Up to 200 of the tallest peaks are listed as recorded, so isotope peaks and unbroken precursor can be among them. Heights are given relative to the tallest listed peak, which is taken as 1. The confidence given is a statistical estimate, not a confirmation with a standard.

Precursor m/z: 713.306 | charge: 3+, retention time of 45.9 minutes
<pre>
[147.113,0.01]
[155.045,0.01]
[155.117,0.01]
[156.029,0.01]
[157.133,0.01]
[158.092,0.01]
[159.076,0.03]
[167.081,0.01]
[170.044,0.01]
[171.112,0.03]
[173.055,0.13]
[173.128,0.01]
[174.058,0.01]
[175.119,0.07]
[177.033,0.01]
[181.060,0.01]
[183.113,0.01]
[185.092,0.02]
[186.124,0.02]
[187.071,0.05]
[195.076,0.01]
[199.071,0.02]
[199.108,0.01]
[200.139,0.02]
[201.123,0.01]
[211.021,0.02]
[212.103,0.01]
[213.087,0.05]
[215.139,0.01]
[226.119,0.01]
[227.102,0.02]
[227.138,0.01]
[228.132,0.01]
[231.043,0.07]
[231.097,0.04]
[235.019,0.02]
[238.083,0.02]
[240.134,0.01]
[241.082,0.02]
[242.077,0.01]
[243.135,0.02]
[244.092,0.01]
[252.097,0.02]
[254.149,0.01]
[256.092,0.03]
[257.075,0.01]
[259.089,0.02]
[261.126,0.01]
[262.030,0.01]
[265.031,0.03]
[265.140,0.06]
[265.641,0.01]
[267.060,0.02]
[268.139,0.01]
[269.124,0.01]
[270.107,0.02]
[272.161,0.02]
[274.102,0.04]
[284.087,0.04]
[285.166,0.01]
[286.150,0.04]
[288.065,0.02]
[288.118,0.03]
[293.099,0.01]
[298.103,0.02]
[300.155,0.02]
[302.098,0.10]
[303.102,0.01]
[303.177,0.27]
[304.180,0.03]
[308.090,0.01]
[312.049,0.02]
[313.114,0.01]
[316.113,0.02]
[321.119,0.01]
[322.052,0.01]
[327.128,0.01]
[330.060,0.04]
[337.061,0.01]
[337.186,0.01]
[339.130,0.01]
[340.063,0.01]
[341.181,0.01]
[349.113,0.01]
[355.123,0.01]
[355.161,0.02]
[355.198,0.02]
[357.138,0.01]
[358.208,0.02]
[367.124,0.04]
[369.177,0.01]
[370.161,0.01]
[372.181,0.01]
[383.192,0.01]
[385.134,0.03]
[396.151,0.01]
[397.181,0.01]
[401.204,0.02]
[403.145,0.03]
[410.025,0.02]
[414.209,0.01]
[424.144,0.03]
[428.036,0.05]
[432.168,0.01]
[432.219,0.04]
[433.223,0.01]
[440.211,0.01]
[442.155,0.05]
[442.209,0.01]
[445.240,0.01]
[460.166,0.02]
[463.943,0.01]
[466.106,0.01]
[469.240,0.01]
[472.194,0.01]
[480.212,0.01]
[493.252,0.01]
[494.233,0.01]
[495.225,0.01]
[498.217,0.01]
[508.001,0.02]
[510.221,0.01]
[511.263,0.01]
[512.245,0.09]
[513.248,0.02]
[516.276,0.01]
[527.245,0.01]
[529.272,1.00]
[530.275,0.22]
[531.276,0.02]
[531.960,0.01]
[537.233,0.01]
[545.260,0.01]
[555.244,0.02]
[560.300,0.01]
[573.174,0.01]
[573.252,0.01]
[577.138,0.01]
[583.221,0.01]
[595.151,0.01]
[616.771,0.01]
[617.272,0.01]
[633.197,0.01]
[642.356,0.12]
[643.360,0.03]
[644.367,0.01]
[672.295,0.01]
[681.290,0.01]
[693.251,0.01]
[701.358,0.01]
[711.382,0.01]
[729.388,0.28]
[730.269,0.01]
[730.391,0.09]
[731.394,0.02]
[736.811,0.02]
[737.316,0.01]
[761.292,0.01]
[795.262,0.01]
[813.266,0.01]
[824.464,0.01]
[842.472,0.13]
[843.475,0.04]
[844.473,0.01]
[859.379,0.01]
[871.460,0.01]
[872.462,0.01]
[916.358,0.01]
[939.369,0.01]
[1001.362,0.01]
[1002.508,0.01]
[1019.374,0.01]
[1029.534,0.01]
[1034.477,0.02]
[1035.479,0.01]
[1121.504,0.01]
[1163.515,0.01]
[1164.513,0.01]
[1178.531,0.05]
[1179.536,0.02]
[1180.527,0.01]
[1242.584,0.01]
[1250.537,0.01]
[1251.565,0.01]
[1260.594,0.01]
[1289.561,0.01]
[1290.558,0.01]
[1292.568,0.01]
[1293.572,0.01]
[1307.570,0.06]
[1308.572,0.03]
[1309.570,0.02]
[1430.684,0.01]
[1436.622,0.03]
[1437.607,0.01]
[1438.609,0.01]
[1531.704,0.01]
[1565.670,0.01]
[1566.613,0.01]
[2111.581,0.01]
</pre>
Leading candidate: DGETGIEEGC(gsh)LSIPEQR, fairly high
Mods: glutathionylation on C10
Molecular formula: C84H136N24O37S2
Intensity explained: 73%
Bonds covered: 15 of 16
Assigned peaks:
  155.045 b2-H2O
  158.092 y1-NH3
  159.076 internal TG
  171.112 internal GI
  173.055 b2
  173.128 internal LS-CO
  174.058 b2 M+1
  175.119 y1
  183.113 internal LS-H2O
  187.071 internal GE
  199.108 internal PE-CO
  201.123 internal LS
  213.087 internal ET-H2O
  215.139 internal IE-CO
  227.102 internal PE
  231.097 internal ET
  243.135 internal IE
  254.149 internal TGI-H2O
  265.140 y4++
  265.641 y4++ M+1
  270.107 internal GET-H2O
  272.161 internal TGI
  274.102 a3
  284.087 b3-H2O
  285.166 y2-H2O
  286.150 y2-NH3
  288.118 internal GET
  298.103 internal EEG-H2O
  300.155 internal GIE
  302.098 b3
  303.102 b3 M+1
  303.177 y2
  304.180 y2 M+1
  316.113 internal EEG
  355.161 internal PEQ
  385.134 b4-H2O
  401.204 internal ETGI
  403.145 b4
  414.209 y3-H2O
  432.168 a5
  432.219 y3
  433.223 y3 M+1
  442.155 b5-H2O
  460.166 b5
  466.106 internal GC(gsh)
  511.263 y4-H2O
  512.245 y4-NH3
  513.248 y4-NH3 M+1
  529.272 y4
  530.275 y4 M+1
  531.276 y4 M+2
  555.244 b6-H2O
  573.252 b6
  577.138 internal EGC(gsh)-H2O
  595.151 internal EGC(gsh)
  616.771 y8-H2O++
  617.272 y8-H2O++ M+1
  642.356 y5
  643.360 y5 M+1
  644.367 y5 M+2
  711.382 y6-H2O
  729.388 y6
  730.391 y6 M+1
  731.394 y6 M+2
  824.464 y7-H2O
  842.472 y7
  843.475 y7 M+1
  844.473 y7 M+2
  859.379 y13-H2O++
  1250.537 y8
  1289.561 y9-H2O
  1290.558 y9-H2O M+1
  1307.570 y9
  1308.572 y9 M+1
  1309.570 y9 M+2
  1436.622 y10

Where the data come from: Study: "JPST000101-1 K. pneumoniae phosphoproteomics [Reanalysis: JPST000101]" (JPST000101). The sample was prepared from Klebsiella pneumoniae. Phosphoproteomics of bacteria using a phosphopeptide enrichment protocol designed to identify over 1000 phosphopeptides from a single bacterial sample, used to define serine/threonine phosphorylation motifs. Experimental condition: extract: phosphopeptide enrichment. Digest: trypsin. Instrument of acquisition: TripleTOF 5600.